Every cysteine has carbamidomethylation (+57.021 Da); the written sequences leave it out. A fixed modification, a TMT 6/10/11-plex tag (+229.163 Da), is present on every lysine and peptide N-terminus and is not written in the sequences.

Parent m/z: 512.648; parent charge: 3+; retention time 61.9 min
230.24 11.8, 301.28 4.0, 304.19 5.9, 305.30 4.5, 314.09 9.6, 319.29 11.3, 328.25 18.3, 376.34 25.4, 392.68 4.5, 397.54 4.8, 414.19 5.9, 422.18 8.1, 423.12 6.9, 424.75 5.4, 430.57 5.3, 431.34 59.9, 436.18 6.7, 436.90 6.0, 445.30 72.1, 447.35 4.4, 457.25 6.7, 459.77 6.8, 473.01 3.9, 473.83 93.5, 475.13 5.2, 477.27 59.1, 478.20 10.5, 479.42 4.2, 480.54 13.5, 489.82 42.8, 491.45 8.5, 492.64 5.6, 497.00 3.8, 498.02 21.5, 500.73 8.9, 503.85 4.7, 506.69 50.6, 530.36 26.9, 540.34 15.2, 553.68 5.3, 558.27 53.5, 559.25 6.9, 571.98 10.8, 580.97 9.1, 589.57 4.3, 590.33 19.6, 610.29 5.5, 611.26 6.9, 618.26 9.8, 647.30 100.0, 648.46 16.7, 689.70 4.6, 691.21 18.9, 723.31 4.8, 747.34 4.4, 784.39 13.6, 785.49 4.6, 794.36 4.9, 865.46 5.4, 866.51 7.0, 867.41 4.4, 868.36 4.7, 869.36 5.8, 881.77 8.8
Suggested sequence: LNTPPHGITK (prob. 0.99)
PTMs: only the fixed ones; Elemental formula: C64[13C]8H120N16[15N]2O18; Monoisotopic mass: 1534.9237 Da; Explained intensity: 65%; Bond coverage: 8 of 9; Observed mass: 1534.922 Da
Fragment ions:
230.24 11.8 = n/a, 301.28 4.0 = n/a, 304.19 5.9 = n/a, 305.30 4.5 = n/a, 314.09 9.6 = n/a, 319.29 11.3 = n/a, 328.25 18.3 = b4++, 376.34 25.4 = y1, 392.68 4.5 = n/a, 397.54 4.8 = n/a, 414.19 5.9 = n/a, 422.18 8.1 = n/a, 423.12 6.9 = n/a, 424.75 5.4 = n/a, 430.57 5.3 = n/a, 431.34 59.9 = n/a, 436.18 6.7 = n/a, 436.90 6.0 = n/a, 445.30 72.1 = b6++, 447.35 4.4 = n/a, 457.25 6.7 = b2, 459.77 6.8 = n/a, 473.01 3.9 = n/a, 473.83 93.5 = b7++, 475.13 5.2 = n/a, 477.27 59.1 = y2, 478.20 10.5 = y2 M+1, 479.42 4.2 = n/a, 480.54 13.5 = n/a, 489.82 42.8 = y7++, 491.45 8.5 = n/a, 492.64 5.6 = n/a, 497.00 3.8 = n/a, 498.02 21.5 = n/a, 500.73 8.9 = n/a, 503.85 4.7 = n/a, 506.69 50.6 = precursor-H2O+++, 530.36 26.9 = b8++ or a3, 540.34 15.2 = y8++ or b3-H2O, 553.68 5.3 = n/a, 558.27 53.5 = b3, 559.25 6.9 = b3 M+1, 571.98 10.8 = b9-H2O++, 580.97 9.1 = b9++, 589.57 4.3 = n/a, 590.33 19.6 = y3, 610.29 5.5 = n/a, 611.26 6.9 = n/a, 618.26 9.8 = n/a, 647.30 100.0 = y4, 648.46 16.7 = y4 M+1, 689.70 4.6 = n/a, 691.21 18.9 = n/a, 723.31 4.8 = n/a, 747.34 4.4 = n/a, 784.39 13.6 = y5, 785.49 4.6 = y5 M+1, 794.36 4.9 = n/a, 865.46 5.4 = n/a, 866.51 7.0 = n/a, 867.41 4.4 = n/a, 868.36 4.7 = n/a, 869.36 5.8 = n/a, 881.77 8.8 = n/a

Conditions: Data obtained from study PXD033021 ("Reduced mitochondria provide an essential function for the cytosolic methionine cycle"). Sample origin: Paratrimastix pyriformis. Recorded for this sample: material: cells; tmt channels: differential centrifugation subcellular fractions (LOPIT). The protease here was trypsin. MS/MS on Orbitrap Fusion, fragmentation by CID. The fragment scans are low resolution (about ±0.5 m/z).